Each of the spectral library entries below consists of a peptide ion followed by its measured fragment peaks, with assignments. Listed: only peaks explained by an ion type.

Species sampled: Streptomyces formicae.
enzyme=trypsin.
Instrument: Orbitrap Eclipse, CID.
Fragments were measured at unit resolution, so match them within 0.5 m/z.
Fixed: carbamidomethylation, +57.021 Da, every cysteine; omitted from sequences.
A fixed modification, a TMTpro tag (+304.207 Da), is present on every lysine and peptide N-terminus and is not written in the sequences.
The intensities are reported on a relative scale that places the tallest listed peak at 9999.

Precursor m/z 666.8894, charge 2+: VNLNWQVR
376.3 ... 2015 a(1)
404.3 ... 5488 b(1)
518.5 ... 1083 b(2)
588.2 ... 1360 y(4)
631.4 ... 3153 b(3)
657.9 ... 4774 precursor-H2O++
702.3 ... 1964 y(5)
745.5 ... 5404 b(4)
929.5 ... 9999 y(7)
930.5 ... 1332 y(7) isotope
931.5 ... 2643 b(5)
1059.6 ... 4274 b(6)
1158.6 ... 5864 b(7)
Confidence: secure

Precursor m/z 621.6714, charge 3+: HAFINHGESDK
444.2 ... 2261 b(5)++
451.3 ... 5091 y(1)
488.7 ... 4302 y(6)++
512.8 ... 6198 b(6)++
513.3 ... 4187 b(2)
566.4 ... 2175 y(2)
605.8 ... 3854 b(8)++
615.9 ... 4701 precursor-H2O+++
653.4 ... 6951 y(3)
654.4 ... 2658 y(3) isotope
773.5 ... 4394 b(4)
774.5 ... 1851 b(4) isotope
782.4 ... 2732 y(4)
839.4 ... 9999 y(5)
887.5 ... 4162 b(5)
Confidence: secure

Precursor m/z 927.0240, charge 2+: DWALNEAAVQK
420.2 ... 4602 b(1)
451.3 ... 4377 y(1)
452.5 ... 574 y(1) isotope
562.3 ... 1736 y(2)-NH3
578.3 ... 856 a(2)
579.4 ... 5927 y(2)
606.3 ... 1900 b(2)
649.3 ... 528 a(3)
677.3 ... 4179 b(3)
678.4 ... 4824 y(3)
749.5 ... 4619 y(4)
762.4 ... 537 a(4)
790.4 ... 4926 b(4)
791.3 ... 603 b(4) isotope
820.5 ... 4663 y(5)
904.5 ... 4350 b(5)
917.9 ... 1509 precursor-H2O++
949.5 ... 1620 y(6)
1033.5 ... 5336 b(6)
1063.6 ... 5136 y(7)
1064.7 ... 1455 y(7) isotope
1104.6 ... 5717 b(7)
1105.6 ... 884 b(7) isotope
1175.6 ... 8700 b(8)
1176.6 ... 5815 y(8)
1246.6 ... 618 a(9)
1247.7 ... 3257 y(9)
1248.6 ... 795 y(9) isotope
1274.7 ... 9999 b(9)
1275.7 ... 1852 b(9) isotope
1402.7 ... 5146 b(10)
1403.6 ... 522 b(10) isotope
1416.8 ... 901 y(10)-NH3
1433.8 ... 8173 y(10)
1434.7 ... 2125 y(10) isotope
Confidence: secure

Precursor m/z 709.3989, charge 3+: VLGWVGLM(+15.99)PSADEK
451.3 ... 2737 y(1)
452.2 ... 1044 y(1) isotope
458.9 ... 1294 b(6)++
475.7 ... 8329 y(6)++
515.3 ... 3584 b(7)++
549.3 ... 2241 y(7)++
580.3 ... 1246 y(2)
588.8 ... 8251 b(8)++
634.3 ... 2174 y(9)++
695.4 ... 2037 y(3)
760.4 ... 1454 b(4)
766.3 ... 691 y(4)
838.5 ... 556 b(13)++
859.5 ... 3335 b(5)
860.4 ... 1133 b(5) isotope
916.6 ... 1446 b(6)
932.4 ... 676 y(6)-H2O
950.5 ... 9999 y(6)
951.5 ... 2927 y(6) isotope
1029.6 ... 1570 b(7)
1030.6 ... 604 b(7) isotope
1097.5 ... 728 y(7)
1176.6 ... 5229 b(8)
1177.6 ... 2333 b(8) isotope
Confidence: secure

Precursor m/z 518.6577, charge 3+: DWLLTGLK
361.7 ... 1704 y(4)++
417.2 ... 1315 b(4)++
420.2 ... 385 b(1)
451.3 ... 9999 y(1)
452.3 ... 2832 y(1) isotope
467.7 ... 3198 b(5)++
475.3 ... 810 y(6)++
486.8 ... 4221 b(6)-H2O++
496.2 ... 2558 b(6)++
512.9 ... 4091 precursor-H2O+++
543.3 ... 207 b(7)-H2O++
552.8 ... 7738 b(7)++
564.4 ... 2481 y(2)
565.4 ... 959 y(2) isotope
606.3 ... 242 b(2)
621.5 ... 2636 y(3)
622.5 ... 1135 y(3) isotope
719.4 ... 1059 b(3)
722.5 ... 674 y(4)
723.4 ... 224 y(4) isotope
832.5 ... 1232 b(4)
990.6 ... 584 b(6)
Confidence: secure